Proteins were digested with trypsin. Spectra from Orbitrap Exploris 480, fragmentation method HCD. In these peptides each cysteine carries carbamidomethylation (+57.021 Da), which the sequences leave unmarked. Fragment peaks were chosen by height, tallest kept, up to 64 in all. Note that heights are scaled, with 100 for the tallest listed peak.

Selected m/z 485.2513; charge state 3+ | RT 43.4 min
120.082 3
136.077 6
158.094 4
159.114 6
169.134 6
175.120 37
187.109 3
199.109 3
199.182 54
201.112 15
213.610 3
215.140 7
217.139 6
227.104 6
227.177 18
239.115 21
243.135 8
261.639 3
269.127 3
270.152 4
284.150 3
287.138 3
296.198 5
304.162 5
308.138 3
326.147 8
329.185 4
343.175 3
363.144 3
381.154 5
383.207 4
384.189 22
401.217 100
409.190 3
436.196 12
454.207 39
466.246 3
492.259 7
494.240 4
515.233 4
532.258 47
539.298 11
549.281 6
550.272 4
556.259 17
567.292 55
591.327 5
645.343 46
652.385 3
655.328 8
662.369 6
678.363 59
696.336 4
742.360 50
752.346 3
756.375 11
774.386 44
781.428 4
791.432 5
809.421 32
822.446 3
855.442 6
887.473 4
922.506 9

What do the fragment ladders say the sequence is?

For precursor m/z 485.2513 and charge 3+: neutral mass 1452.732 Da.

Take water plus a proton (19.018) as the start and read the y series from the C-terminus:
y1 175.120: +156.102 = R
y2 304.162: +129.042 = E
y3 401.217: +97.055 = P
y4 532.258: +131.041 = M
y5 645.343: +113.085 = L/I
y6 774.386: +129.043 = E
y7 887.473: +113.087 = L/I
Mass difference, last y ion to MH+: 566.27 = an unassigned stretch

b ladder (N-terminus first), start = proton (1.007):
b2 239.115: +238.108 = a gap (could be H + T, in either order)
b3 326.147: +87.032 = S
b4 454.207: +128.060 = Q
b5 567.292: +113.085 = L/I
b7 809.421: +242.129 = a gap (could be E + L/I, or K + N, in either order)
b8 922.506: +113.085 = L/I

Sequence with mass gaps: {238.108}SQLLELMPER. Any L could be I.

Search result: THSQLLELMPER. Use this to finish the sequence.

238.108 = TH (calculated 238.107)
Calculated mass 1452.739 Da; observed 1452.732 Da.

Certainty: 0.90
Peaks accounted for: 175.120 (y1), 304.162 (y2), 401.217 (y3), 201.112 (y3 2+), 532.258 (y4), 645.343 (y5), 774.386 (y6), 887.473 (y7), 239.115 (b2), 326.147 (b3), 454.207 (b4), 567.292 (b5), 284.150 (b5 2+), 809.421 (b7), 922.506 (b8), 158.094 (y1-NH3), 287.138 (y2-NH3), 383.207 (y3-H2O), 384.189 (y3-NH3), 515.233 (y4-NH3), 756.375 (y6-H2O), 308.138 (b3-H2O), 436.196 (b4-H2O), 549.281 (b5-H2O), 662.369 (b6-H2O), 539.298 (a5), 781.428 (a7), 199.109 (internal-PE-CO), 199.182 (internal-LL-CO), 215.140 (internal-LE-CO), 227.104 (internal-PE), 227.177 (internal-LL), 243.135 (internal-LE), 329.185 (internal-SQL), 466.246 (internal-HSQL)